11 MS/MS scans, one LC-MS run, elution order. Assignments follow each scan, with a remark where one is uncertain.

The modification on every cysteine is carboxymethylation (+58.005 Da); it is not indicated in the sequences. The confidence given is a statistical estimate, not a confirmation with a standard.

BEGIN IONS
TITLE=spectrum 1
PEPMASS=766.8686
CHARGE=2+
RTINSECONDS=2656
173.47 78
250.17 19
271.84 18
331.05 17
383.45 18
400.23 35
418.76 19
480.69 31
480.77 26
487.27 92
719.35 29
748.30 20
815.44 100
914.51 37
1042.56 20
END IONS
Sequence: GSGDSSQVTQVSPQR, 90%
Molecular formula: C60H101N21O26
Precursor mass error: -0.0 ppm
Matched intensity: 51%
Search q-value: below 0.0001
From protein: Integrin beta-3 (ITGB3, P05106)
Measured neutral mass: 1531.723 Da
Explained peaks: 400.23 is y3, 487.27 is y4, 815.44 is y7, 914.51 is y8, 1042.56 is y9

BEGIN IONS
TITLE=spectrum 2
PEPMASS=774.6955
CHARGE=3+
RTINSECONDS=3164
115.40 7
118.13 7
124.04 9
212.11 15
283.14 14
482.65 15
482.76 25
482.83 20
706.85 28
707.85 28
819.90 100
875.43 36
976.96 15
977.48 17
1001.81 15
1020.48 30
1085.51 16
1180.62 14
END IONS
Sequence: GPGASGEQPEPGEAAAGGAAEEARR, 60%
Measured neutral mass: 2321.065 Da
Explained peaks: 212.11 is b3, 283.14 is b4, 706.85 is y15²⁺, 819.90 is y17²⁺, 875.43 is y18-NH3²⁺, 976.96 is y20²⁺, 1020.48 is y21²⁺

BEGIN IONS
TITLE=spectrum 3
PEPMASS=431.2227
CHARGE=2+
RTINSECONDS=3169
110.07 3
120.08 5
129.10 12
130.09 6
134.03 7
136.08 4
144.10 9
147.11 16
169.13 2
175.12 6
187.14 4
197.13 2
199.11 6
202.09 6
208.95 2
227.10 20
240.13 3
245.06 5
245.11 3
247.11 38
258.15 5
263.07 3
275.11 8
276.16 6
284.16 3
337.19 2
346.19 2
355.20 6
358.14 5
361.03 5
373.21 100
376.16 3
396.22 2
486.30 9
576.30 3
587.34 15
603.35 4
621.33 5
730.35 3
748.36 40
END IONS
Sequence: ICTLPEK, 99%
Molecular formula: C37H64N8O13S
Precursor mass error: -0.6 ppm
Matched intensity: 78%
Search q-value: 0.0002
From protein: Protein FAM91A1 (FAM91A1, Q658Y4)
Measured neutral mass: 860.431 Da
Explained peaks: 129.10 is y1-H2O, 130.09 is y1-NH3, 147.11 is y1, 199.11 is internal-PE-CO, 227.10 is internal-PE, 245.06 is internal-CT-H2O, 247.11 is a2, 258.15 is y2-H2O, 263.07 is internal-CT, 275.11 is b2, 276.16 is y2, 355.20 is y3-H2O, 358.14 is b3-H2O, 373.21 is y3, 376.16 is b3, 486.30 is y4, 587.34 is y5, 730.35 is y6-H2O, 748.36 is y6

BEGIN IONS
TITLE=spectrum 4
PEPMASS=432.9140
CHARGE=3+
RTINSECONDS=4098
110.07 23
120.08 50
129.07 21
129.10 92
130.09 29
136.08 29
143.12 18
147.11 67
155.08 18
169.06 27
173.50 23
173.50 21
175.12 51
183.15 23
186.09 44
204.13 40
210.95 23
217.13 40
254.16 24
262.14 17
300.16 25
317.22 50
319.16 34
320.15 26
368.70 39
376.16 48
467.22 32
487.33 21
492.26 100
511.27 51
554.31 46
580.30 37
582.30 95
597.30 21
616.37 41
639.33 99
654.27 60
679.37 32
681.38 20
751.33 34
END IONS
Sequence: RPEQAVEAVLGK, 99%
Molecular formula: C56H97N17O18
Precursor mass error: +0.3 ppm
Matched intensity: 38%
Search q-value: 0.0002
From protein: Lethal(2) giant larvae protein homolog 1 (LLGL1, Q15334)
Measured neutral mass: 1295.720 Da
Explained peaks: 129.10 is y1-H2O, 130.09 is y1-NH3, 147.11 is y1, 204.13 is y2, 254.16 is b2, 300.16 is internal-AVE, 317.22 is y3, 487.33 is y5, 511.27 is b4, 554.31 is a5, 582.30 is b5, 616.37 is y6, 681.38 is b6

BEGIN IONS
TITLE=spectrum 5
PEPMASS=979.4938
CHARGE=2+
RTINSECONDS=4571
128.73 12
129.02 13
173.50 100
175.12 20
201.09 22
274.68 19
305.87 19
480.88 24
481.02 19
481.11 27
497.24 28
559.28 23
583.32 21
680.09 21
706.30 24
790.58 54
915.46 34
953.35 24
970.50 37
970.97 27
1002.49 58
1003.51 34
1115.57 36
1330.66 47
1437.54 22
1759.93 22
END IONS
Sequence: EALNSLSQLSYSTSSSKR, 90%
Molecular formula: C81H136N24O32
Precursor mass error: -1.1 ppm
Matched intensity: 35%
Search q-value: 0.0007
From protein: Ankycorbin (RAI14, Q9P0K7)
Measured neutral mass: 1956.973 Da
Explained peaks: 175.12 is y1, 201.09 is b2, 497.24 is b5-H2O, 970.50 is p-H2O²⁺, 970.97 is p-NH3²⁺, 1002.49 is y9, 1115.57 is y10, 1330.66 is y12

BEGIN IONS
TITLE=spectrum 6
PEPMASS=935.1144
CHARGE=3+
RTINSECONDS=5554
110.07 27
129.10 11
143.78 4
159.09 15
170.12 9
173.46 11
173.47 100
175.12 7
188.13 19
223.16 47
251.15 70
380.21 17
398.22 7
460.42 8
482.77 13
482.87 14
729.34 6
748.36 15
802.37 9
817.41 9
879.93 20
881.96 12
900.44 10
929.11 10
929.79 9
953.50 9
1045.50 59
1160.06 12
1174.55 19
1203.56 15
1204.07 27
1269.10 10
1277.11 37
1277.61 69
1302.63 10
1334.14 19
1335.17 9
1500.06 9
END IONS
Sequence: HLFSSTENLAAGSWKEPAEGGGLSSDR, 90%
Molecular formula: C120H183N35O43
Precursor mass error: +0.2 ppm
Matched intensity: 63%
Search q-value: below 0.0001
From protein: Rab11 family-interacting protein 1 (RAB11FIP1, Q6WKZ4)
Measured neutral mass: 2802.321 Da
Explained peaks: 110.07 is imm(H), 159.09 is imm(W), 175.12 is y1, 223.16 is a2, 251.15 is b2, 380.21 is b3-H2O, 398.22 is b3, 748.36 is y8, 802.37 is b7, 879.93 is b16²⁺, 929.11 is p-H2O³⁺, 1045.50 is y11, 1160.06 is y23²⁺, 1174.55 is y12, 1203.56 is y24²⁺, 1204.07 is y24²⁺ isotope, 1277.11 is y25²⁺, 1277.61 is y25²⁺ isotope, 1302.63 is y13

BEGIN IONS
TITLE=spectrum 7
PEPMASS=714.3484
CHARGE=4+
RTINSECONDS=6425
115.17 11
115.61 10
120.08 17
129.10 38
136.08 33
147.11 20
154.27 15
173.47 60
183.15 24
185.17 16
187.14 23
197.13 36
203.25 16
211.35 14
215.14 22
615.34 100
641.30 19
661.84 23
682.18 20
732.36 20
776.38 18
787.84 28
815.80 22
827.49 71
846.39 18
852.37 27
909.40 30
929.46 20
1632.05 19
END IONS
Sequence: LTEVQDDKEEEEEENPLLVPLEEK, 90%
Molecular formula: C122H196N28O50
Precursor mass error: -0.4 ppm
Matched intensity: 53%
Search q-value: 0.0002
From protein: pre-rRNA 2'-O-ribose RNA methyltransferase FTSJ3 (FTSJ3, Q8IY81)
Measured neutral mass: 2853.364 Da
Explained peaks: 129.10 is y1-H2O, 147.11 is y1, 187.14 is a2, 197.13 is b2-H2O, 215.14 is b2, 615.34 is y5, 787.84 is b13²⁺, 827.49 is y7, 852.37 is b14²⁺, 909.40 is b15²⁺, 929.46 is b8

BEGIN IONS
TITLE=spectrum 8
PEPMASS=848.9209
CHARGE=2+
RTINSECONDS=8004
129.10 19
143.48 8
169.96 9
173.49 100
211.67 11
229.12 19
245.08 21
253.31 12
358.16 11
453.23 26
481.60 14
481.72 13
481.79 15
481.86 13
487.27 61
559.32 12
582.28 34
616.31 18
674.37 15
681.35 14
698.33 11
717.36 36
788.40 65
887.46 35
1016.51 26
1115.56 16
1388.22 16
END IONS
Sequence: [-17.0265]-QLLDEVEVATEPAGSR, 99%
Molecular formula: C72H117N19O28
Precursor mass error: -2.5 ppm
Matched intensity: 59%
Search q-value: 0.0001
From protein: Immunoglobulin-binding protein 1 (IGBP1, P78318)
Measured neutral mass: 1695.827 Da
Explained peaks: 229.12 is internal-LD, 245.08 is internal-DE, 358.16 is internal-LDE, 453.23 is b4, 487.27 is y5, 582.28 is b5, 616.31 is y6, 681.35 is b6, 717.36 is y7, 788.40 is y8, 887.46 is y9, 1016.51 is y10, 1115.56 is y11

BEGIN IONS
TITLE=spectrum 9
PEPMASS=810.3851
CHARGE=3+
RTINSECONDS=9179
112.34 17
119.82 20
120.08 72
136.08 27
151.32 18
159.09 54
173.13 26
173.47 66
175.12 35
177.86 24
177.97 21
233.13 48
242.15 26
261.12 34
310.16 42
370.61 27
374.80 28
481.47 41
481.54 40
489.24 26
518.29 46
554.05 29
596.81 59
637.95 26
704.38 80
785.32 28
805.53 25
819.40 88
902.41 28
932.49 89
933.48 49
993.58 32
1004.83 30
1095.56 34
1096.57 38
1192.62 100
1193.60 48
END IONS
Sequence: ESSGWQQVFTSPYLDWTIER, 90%
Molecular formula: C111H157N27O35
Precursor mass error: -0.0 ppm
Matched intensity: 61%
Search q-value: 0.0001
From protein: BTB/POZ domain-containing protein KCTD3 (KCTD3, Q9Y597)
Measured neutral mass: 2428.133 Da
Explained peaks: 120.08 is imm(F), 136.08 is imm(Y), 159.09 is imm(W), 175.12 is y1, 233.13 is internal-PY-CO, 261.12 is internal-PY, 489.24 is internal-PYLD, 518.29 is y4, 596.81 is y9²⁺, 704.38 is y5, 785.32 is b7-H2O, 819.40 is y6, 902.41 is b8, 932.49 is y7, 933.48 is y15-NH3²⁺, 1095.56 is y8, 1096.57 is y8 isotope, 1192.62 is y9

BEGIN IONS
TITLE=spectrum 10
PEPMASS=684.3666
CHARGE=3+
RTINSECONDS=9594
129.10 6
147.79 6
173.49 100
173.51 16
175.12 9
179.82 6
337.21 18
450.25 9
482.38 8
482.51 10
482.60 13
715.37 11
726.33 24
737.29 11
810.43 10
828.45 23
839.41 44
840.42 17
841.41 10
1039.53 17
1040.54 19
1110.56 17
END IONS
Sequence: DKELTGALIASLINCYIR, 90%
Molecular formula: C90H151N23O29S
Precursor mass error: +0.5 ppm
Matched intensity: 43%
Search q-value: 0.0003
From protein: Nuclear pore complex protein Nup155 (NUP155, O75694)
Measured neutral mass: 2050.078 Da
Explained peaks: 175.12 is y1, 715.37 is b7, 726.33 is y5, 810.43 is b8-H2O, 828.45 is b8, 839.41 is y6, 1039.53 is y8, 1040.54 is y8 isotope, 1110.56 is y9

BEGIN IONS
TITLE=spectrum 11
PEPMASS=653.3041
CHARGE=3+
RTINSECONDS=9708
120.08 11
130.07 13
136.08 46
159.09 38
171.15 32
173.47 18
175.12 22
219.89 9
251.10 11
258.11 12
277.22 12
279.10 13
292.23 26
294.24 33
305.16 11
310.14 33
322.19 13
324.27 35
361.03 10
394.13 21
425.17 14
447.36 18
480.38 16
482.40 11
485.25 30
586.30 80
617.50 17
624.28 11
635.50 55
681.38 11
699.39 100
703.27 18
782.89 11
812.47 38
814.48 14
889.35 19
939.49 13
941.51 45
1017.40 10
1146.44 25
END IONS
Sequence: YDDPPDWQEILTYFR, 99%
Molecular formula: C92H124N20O28
Precursor mass error: +0.5 ppm
Matched intensity: 66%
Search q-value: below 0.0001
From protein: ATP-binding cassette sub-family E member 1 (ABCE1, P61221)
Measured neutral mass: 1956.890 Da
Explained peaks: 120.08 is imm(F), 136.08 is imm(Y), 159.09 is imm(W), 175.12 is y1, 251.10 is a2, 258.11 is internal-QE, 279.10 is b2, 305.16 is y2-NH3, 310.14 is internal-DPP, 322.19 is y2, 394.13 is b3, 425.17 is internal-DDPP, 485.25 is y3, 586.30 is y4, 624.28 is internal-PPDWQ, 681.38 is y5-H2O, 699.39 is y5, 703.27 is b6, 782.89 is y12²⁺, 812.47 is y6, 889.35 is b7, 941.51 is y7, 1017.40 is b8, 1146.44 is b9

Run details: The sample originates from Homo sapiens. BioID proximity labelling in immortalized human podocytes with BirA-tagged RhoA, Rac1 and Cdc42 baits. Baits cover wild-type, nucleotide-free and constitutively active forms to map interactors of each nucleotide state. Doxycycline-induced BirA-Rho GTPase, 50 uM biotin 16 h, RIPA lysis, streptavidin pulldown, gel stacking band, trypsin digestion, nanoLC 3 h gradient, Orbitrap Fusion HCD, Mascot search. Experimental condition: material: immortalized podocytes, streptavidin pulldown; treatment: BioID bait Cdc42; genotype: wild type. Proteolysis was carried out with trypsin. Recorded on Orbitrap Fusion.